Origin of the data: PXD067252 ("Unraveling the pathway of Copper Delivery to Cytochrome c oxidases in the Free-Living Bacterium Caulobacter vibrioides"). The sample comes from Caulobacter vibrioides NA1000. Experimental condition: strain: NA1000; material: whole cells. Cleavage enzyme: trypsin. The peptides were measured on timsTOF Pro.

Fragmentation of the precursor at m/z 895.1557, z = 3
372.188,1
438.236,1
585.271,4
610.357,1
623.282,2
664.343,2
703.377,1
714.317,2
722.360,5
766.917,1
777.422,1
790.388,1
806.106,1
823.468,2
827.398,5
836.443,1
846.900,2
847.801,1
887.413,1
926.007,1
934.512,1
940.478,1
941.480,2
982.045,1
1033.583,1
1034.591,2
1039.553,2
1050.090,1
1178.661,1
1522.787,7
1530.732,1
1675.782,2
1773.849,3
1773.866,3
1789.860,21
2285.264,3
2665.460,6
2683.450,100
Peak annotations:
ion	m/z
y5	585.271
y6	714.317
y7	827.398
y8	940.478
y9	1039.553
y14	1522.787
y21	2285.264
y22^2	1178.661
y24^3	847.801
b7	623.282
b8	722.360
b10	934.512
b11	1033.583
b21^2	1050.090
parent	2683.450
b11 M+1	1034.591
Likeliest peptide: AAQGASHVIVVKPGESLVLLESHEGR
Match probability: 90%
Backbone bonds with an ion: 13 of 25
Species: Caulobacter vibrioides
Measured neutral mass: 2682.445 Da
Order not shown by the fragments: Q3-G4, S6-H7, I9-V10, P13-L17, S22-R26